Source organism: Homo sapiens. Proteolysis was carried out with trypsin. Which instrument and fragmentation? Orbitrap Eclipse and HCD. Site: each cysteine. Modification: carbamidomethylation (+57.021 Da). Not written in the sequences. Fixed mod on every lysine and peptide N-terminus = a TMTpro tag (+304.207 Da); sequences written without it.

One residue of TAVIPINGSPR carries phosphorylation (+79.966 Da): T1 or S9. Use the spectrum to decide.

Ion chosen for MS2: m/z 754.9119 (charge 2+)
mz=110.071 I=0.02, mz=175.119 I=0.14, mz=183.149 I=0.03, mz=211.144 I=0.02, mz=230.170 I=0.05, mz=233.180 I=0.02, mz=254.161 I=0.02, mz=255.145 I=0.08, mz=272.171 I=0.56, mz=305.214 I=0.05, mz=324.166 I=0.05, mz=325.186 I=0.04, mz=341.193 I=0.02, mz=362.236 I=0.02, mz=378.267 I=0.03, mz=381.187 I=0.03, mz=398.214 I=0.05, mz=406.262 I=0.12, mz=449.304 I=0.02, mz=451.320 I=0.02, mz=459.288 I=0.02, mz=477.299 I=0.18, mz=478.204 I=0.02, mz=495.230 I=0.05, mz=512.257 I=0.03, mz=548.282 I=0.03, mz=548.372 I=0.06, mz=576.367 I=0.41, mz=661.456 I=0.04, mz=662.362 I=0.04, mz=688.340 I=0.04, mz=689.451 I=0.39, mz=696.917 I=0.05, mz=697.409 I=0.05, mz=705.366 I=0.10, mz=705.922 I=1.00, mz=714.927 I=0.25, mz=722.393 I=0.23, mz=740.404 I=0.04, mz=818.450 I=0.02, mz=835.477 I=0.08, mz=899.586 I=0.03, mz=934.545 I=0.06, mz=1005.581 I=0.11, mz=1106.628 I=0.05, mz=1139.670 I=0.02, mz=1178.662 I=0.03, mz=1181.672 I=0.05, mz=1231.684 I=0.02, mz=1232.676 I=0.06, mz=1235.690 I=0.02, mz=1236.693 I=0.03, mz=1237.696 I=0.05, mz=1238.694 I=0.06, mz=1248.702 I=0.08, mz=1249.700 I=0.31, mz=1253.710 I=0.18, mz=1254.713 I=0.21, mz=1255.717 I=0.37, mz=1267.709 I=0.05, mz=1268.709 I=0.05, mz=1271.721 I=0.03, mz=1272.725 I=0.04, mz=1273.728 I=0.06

Answer: S9 (TAVIPINGS[+79.9663]PR). With the modification on S9 there is a fit to b(2) at 477.299, b(3) at 576.367 and b(4) at 689.451; with it on T1 there is not.

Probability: 0.99
Explained peaks:
175.119  y(1)
183.149  int(IP-CO)
211.144  int(IP)
254.161  y(2)-H2O
255.145  y(2)-NH3
272.171  y(2)
305.214  tag ion
325.186  int(PIN)
341.193  y(3)-H3PO4
378.267  a(1)
398.214  y(4)-H3PO4
406.262  b(1)
449.304  a(2)
459.288  b(2)-H2O
477.299  b(2)
512.257  y(5)-H3PO4
548.372  a(3)
576.367  b(3)
661.456  a(4)
689.451  b(4)
705.922  parent-H3PO4++
722.393  y(7)-H3PO4
835.477  y(8)-H3PO4
899.586  b(6)
934.545  y(9)-H3PO4
1005.581  y(10)-H3PO4
1139.670  b(9)-H3PO4